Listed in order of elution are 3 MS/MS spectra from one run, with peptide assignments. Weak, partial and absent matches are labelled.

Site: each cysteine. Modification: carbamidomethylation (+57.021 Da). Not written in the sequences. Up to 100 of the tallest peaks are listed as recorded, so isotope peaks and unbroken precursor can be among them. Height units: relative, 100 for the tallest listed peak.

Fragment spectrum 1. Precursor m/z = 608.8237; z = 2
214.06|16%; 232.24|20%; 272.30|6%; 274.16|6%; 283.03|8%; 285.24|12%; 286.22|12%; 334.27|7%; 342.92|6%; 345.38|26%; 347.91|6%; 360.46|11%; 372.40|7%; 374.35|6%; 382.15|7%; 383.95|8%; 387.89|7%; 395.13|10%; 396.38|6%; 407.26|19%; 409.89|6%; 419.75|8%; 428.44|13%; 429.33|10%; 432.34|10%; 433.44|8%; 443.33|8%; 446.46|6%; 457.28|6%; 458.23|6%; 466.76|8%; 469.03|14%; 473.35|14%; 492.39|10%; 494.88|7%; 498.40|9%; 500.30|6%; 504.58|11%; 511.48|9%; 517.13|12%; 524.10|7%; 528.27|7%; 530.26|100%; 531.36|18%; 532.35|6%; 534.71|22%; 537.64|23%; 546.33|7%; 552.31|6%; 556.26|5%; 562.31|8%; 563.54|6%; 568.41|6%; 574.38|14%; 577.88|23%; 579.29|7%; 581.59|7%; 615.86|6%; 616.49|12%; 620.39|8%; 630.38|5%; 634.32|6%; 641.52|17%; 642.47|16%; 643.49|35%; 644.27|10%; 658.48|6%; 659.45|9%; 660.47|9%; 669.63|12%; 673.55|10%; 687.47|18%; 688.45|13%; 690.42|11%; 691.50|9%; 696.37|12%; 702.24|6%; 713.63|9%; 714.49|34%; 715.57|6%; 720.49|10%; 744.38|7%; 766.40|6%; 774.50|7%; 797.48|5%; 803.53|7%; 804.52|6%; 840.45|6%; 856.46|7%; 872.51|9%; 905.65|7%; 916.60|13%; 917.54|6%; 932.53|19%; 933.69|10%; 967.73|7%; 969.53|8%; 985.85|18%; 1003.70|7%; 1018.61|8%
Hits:
* AAAAW[Dioxidation]ALGQIGR, probability 0.90
Precursor mass error: -2.6 ppm; Neutral mass: 1215.633 Da
Fragment matches: 530.26 = y5, 643.49 = y6, 714.49 = y7, 345.38 = y3, 232.24 = y2, 932.53 = y8, 531.36 = y5 isotope, 687.47 = b7, 214.06 = b3, 473.35 = y4, 574.38 = b6, 285.24 = b4, 933.69 = y8 isotope, 872.51 = b9, 659.45 = a7, 1003.70 = y9, 546.33 = a6, 744.38 = b8, 715.57 = y7 isotope, 556.26 = b6-H2O

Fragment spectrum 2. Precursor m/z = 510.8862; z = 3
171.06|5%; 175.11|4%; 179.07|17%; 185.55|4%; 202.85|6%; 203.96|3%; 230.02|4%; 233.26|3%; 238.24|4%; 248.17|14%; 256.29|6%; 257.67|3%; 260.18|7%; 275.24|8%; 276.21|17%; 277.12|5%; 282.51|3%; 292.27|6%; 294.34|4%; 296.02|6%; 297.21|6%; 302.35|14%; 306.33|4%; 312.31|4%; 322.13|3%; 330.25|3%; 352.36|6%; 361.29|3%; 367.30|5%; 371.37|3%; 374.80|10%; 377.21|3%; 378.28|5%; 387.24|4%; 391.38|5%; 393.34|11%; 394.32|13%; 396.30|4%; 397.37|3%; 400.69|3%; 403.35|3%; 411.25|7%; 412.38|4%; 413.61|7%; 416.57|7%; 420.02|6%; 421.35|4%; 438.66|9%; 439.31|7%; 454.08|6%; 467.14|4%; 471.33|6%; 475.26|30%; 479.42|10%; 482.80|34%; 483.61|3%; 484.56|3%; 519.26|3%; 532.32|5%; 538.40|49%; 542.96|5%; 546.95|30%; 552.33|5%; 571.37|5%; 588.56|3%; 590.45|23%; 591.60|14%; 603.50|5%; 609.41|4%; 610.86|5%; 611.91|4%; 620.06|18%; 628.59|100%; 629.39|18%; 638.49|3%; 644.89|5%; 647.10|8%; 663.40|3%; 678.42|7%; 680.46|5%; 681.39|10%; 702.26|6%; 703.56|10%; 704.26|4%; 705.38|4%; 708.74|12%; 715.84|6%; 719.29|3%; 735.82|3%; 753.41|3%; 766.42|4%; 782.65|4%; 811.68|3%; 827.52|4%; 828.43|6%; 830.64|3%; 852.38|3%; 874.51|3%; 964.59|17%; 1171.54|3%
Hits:
* N[Deamidated]CYQNFLDYHR, probability 0.60
* NCYQ[Deamidated]NFLDYHR, probability 0.35
Neutral mass: 1529.637 Da
Fragment matches for the first candidate: 628.59 = y9++, 482.80 = y7++, 475.26 = y3, 546.95 = y8++, 590.45 = y4, 276.21 = b2, 964.59 = y7, 248.17 = a2, 708.74 = y10++, 681.39 = b5, 703.56 = y5, 411.25 = a3, 439.31 = b3, 828.43 = b6, 312.31 = y2

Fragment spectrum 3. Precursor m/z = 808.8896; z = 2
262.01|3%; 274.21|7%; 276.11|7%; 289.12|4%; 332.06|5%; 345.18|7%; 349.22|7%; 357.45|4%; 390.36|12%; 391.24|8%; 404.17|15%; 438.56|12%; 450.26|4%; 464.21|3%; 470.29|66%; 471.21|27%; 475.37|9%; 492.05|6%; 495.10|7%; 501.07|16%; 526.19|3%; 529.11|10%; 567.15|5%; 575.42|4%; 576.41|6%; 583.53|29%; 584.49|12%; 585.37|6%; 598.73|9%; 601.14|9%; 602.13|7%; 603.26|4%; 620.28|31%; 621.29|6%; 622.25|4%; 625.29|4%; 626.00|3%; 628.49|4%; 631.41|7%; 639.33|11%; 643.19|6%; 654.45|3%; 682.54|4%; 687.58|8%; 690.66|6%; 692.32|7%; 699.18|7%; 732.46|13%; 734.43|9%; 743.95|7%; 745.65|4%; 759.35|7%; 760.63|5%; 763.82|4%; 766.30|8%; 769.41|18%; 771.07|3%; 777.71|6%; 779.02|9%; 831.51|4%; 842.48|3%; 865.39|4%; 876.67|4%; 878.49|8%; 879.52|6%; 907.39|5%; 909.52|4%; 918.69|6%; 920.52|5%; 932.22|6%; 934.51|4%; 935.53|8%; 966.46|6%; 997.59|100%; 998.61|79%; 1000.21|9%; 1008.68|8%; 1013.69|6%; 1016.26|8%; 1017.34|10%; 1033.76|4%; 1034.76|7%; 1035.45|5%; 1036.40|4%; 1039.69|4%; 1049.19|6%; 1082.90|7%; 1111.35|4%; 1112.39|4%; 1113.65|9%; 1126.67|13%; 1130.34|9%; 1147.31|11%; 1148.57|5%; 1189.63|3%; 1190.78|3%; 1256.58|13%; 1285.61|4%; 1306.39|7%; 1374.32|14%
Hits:
* TDDCQPW[Dioxidation]VLPVVR, probability 0.90
Precursor mass error: -1.1 ppm; Neutral mass: 1615.765 Da
Fragment matches: 997.59 = y8, 998.61 = y8 isotope, 470.29 = y4, 620.28 = b5, 583.53 = y5, 471.21 = y4 isotope, 584.49 = y5 isotope, 1147.31 = b9, 1017.34 = b8-NH3, 1130.34 = b9-NH3, 699.18 = b6-H2O, 274.21 = y2, 621.29 = b5 isotope, 492.05 = b4, 332.06 = b3, 682.54 = y6, 1285.61 = y10, 464.21 = a4

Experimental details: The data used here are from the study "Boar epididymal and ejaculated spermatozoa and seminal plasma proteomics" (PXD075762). Biological source: Sus scrofa domesticus. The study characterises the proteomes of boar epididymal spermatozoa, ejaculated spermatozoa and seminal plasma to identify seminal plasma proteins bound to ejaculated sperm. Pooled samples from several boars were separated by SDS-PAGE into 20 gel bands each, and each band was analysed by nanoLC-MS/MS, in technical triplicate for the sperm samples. The sample: strain: Pietrain; material: epididymal spermatozoa; health: mature fertile; fraction: gel band 19; extract: SDS extraction, SDS-PAGE in-gel tryptic digest. Protein cleavage by trypsin. Data were collected with CID fragmentation on LTQ Orbitrap Velos. The fragment scans are low resolution (about ±0.5 m/z).